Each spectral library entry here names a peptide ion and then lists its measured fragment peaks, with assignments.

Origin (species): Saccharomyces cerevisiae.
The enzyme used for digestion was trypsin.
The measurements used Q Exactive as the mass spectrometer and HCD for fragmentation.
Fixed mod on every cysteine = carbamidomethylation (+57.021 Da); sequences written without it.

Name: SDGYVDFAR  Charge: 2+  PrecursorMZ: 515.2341
72.081	60	imm. V
84.045	9	?
84.081	60	?
86.097	100	?
101.071	11	?
104.053	11	?
110.071	12	?
115.087	6	?
120.081	17	imm. F
129.102	55	?
130.086	24	?
136.075	49	imm. Y
141.102	7	?
143.117	9	?
147.112	34	?
155.081	9	?
157.061	15	?
157.096	8	?
158.092	5	y(1)-NH3
171.112	6	?
175.071	13	a(2)
175.118	22	y(1)
182.092	6	?
183.149	5	?
185.164	7	?
193.097	12	?
199.180	9	?
201.122	8	?
203.066	19	b(2)
215.138	6	?
221.092	6	?
226.118	7	?
227.175	7	?
246.181	10	?
249.159	6	?
251.121	12	?
260.087	14	b(3)
260.195	11	?
270.180	15	?
282.118	9	?
359.135	6	?
359.264	7	?
377.145	12	?
378.714	6	?
393.223	20	y(3)
395.155	5	?
450.753	6	?
453.209	8	?
472.341	8	?
484.721	6	?
485.220	10	?
508.251	23	y(4)
509.264	7	?
588.345	5	?
603.281	7	?
607.319	29	y(5)
659.370	5	?
750.353	10	?
756.413	6	?
770.385	7	y(6)
790.399	8	?
827.401	17	y(7)
832.438	8	?
900.502	6	?
Certainty: 99%

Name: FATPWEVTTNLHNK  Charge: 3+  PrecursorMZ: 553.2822
120.081	100	imm. F
125.071	8	?
129.102	14	y(1)-H2O
130.065	10	?
130.086	14	y(1)-NH3
136.075	15	?
143.118	4	?
147.113	16	y(1)
157.076	8	?
159.091	18	imm. W
171.112	9	?
175.086	13	?
175.119	7	?
181.096	6	?
183.149	4	?
185.070	3	?
187.086	7	?
191.117	40	a(2)
201.122	4	int(VT)
215.138	4	?
216.098	3	int(TN)
219.112	45	b(2)
225.064	3	?
226.118	6	?
233.163	3	?
252.108	7	int(HN)
256.144	19	int(PW-CO)
261.155	21	y(2)
284.139	22	int(PW)
316.127	9	int(WE)
320.160	8	b(3)
398.214	22	y(3)
413.180	26	int(PWE)
446.895	6	y(11)³⁺
511.297	10	y(4)
512.246	3	int(PWEV)
514.227	3	int(TPWE)
544.796	3	?
546.608	9	?
567.287	3	?
585.285	3	b(5)-H2O
595.285	3	?
608.289	10	?
613.301	6	?
621.820	3	?
625.336	12	y(5)
661.328	3	y(11)-NH3²⁺
669.839	14	y(11)²⁺
670.350	12	?
675.818	3	?
681.325	3	?
689.817	4	?
709.362	4	y(6)-NH3
714.324	9	b(6)-H2O
726.385	19	y(6)
810.411	4	y(7)-NH3
827.435	34	y(7)
865.475	8	?
909.457	3	?
926.510	23	y(8)
1037.533	7	y(9)-H2O
1055.540	20	y(9)
1241.629	6	y(10)
1242.626	8	b(11)-H2O
Certainty: 99%

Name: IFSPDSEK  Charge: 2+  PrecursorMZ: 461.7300
69.071	3	?
70.066	8	imm. P
72.081	26	?
73.047	9	?
74.061	8	?
84.045	4	imm. E-H2O
84.081	12	imm. K-NH3
86.096	88	imm. L/I
91.058	12	?
110.071	3	?
112.076	4	?
113.071	4	?
115.086	5	?
116.070	3	?
120.081	28	imm. F
129.102	12	y(1)-H2O
130.064	2	?
130.086	24	y(1)-NH3
131.117	5	?
136.075	10	?
141.065	3	?
143.081	4	?
143.117	2	?
147.112	8	y(1)
149.044	6	?
155.118	2	?
157.098	11	?
157.133	3	?
158.092	3	?
167.054	14	?
173.128	7	?
175.106	18	?
175.120	6	?
185.091	24	?
185.165	7	?
187.143	3	?
201.123	4	?
203.102	15	?
212.139	4	?
213.158	3	?
223.063	3	?
225.043	4	?
233.165	22	a(2)
240.133	3	?
261.158	7	b(2)
284.160	12	?
286.148	3	?
329.156	2	?
341.017	11	?
346.183	6	?
359.024	100	?
363.184	5	y(3)
429.085	25	?
445.117	3	?
509.246	29	?
562.297	5	?
564.317	4	?
575.268	8	y(5)
622.328	38	?
644.289	2	y(6)-H2O
662.297	15	y(6)
721.403	23	?
722.393	7	?
809.354	4	y(7)
Certainty: 99%